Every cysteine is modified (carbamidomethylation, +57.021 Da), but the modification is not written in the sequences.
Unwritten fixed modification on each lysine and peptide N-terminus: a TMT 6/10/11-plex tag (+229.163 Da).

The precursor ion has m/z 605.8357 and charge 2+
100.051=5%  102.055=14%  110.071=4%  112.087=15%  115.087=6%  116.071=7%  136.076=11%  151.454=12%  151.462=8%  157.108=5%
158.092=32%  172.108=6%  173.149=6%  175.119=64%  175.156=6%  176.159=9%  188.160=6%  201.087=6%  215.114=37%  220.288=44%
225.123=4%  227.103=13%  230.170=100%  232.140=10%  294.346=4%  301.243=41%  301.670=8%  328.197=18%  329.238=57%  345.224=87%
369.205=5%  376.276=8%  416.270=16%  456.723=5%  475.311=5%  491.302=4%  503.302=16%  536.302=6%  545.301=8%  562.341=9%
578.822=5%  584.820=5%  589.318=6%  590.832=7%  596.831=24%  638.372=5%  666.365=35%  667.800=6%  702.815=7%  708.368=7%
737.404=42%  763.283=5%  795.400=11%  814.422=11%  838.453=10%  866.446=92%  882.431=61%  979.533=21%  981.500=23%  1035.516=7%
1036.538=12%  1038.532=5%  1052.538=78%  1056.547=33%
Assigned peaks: 102.055: imm. E, 112.087: imm. R-NH3, 136.076: imm. Y, 157.108: y1-H2O, 158.092: y1-NH3, 175.119: y1, 201.087: int(AE), 215.114: y2-NH3, 230.170: cleaved tag, 232.140: y2, 301.243: a1, 328.197: y3-NH3, 329.238: b1, 345.224: y3, 416.270: b2, 475.311: a3, 503.302: b3, 545.301: y5, 596.831: precursor-H2O^2, 638.372: a4, 666.365: b4, 708.368: y6, 737.404: b5, 795.400: y7, 838.453: a6, 866.446: b6, 882.431: y8, 979.533: b7
Call: VSSYAELGR (99%)
Calculated mass: 1209.6556 Da | Precursor mass error: +1.0 ppm | Share of listed intensity explained: 68% | Source protein: SAM-dependent chlorinase/fluorinase (E8L03_14640, A0ABX6NKE0) | Species: Oceanidesulfovibrio marinus | Residues whose order the peaks leave open: none

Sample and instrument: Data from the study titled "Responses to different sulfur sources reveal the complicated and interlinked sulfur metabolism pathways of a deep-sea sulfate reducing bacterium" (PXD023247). Species of origin: Oceanidesulfovibrio marinus. The sample: run type: fraction series; strain: CS1; material: cells. The peptides come from proteins digested with trypsin. Tandem mass spectra were obtained on Q Exactive Plus by means of HCD fragmentation.